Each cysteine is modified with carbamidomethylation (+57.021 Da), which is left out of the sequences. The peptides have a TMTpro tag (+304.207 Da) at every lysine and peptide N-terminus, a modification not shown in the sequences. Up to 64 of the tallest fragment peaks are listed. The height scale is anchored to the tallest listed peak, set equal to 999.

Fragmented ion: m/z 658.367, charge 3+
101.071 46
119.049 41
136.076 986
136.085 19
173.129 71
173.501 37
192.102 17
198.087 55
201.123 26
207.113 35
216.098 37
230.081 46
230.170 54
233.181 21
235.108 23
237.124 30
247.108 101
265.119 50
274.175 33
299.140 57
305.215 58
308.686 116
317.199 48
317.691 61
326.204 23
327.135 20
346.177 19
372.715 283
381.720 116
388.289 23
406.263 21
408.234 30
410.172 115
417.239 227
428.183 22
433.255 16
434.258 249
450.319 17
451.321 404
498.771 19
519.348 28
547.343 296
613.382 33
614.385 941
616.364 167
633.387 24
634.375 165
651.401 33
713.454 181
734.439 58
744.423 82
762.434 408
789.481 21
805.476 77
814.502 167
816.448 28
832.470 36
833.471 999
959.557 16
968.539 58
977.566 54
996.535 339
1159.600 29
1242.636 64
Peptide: EISQAYYTVYK
Match probability: 99%
PTMs: only the fixed ones
Chemical formula: C80[13C]14H143N15[15N]4O26
Monoisotopic mass: 1972.0803 Da
Share of listed intensity explained: 82%
Cleavages seen: 10 of 10
Organism: Mus musculus
Residues the ladder does not order: none
Annotation:
101.071 imm. Q
136.076 imm. Y
173.129 internal IS-CO
198.087 internal SQ-H2O
201.123 internal IS
207.113 internal AY-CO
216.098 internal SQ
235.108 internal AY
237.124 internal YT-CO
247.108 internal YT-H2O
265.119 internal YT
299.140 internal YY-CO
305.215 cleaved tag
327.135 internal YY
406.263 a1
410.172 internal YYT-H2O
428.183 internal YYT
434.258 b1
451.321 y1
519.348 a2
547.343 b2
614.385 y2
616.364 b3-H2O
634.375 b3
713.454 y3
734.439 a4
744.423 b4-H2O
762.434 b4
805.476 a5
814.502 y4
816.448 b5-NH3
833.471 b5
959.557 y5-H2O
968.539 a6
977.566 y5
996.535 b6
1159.600 b7
1242.636 b8-H2O

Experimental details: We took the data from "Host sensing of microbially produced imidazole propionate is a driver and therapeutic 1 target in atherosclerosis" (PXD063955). The sample material stems from Mus musculus. The enzyme used for digestion was trypsin. MS/MS on Orbitrap Fusion, fragmentation by HCD.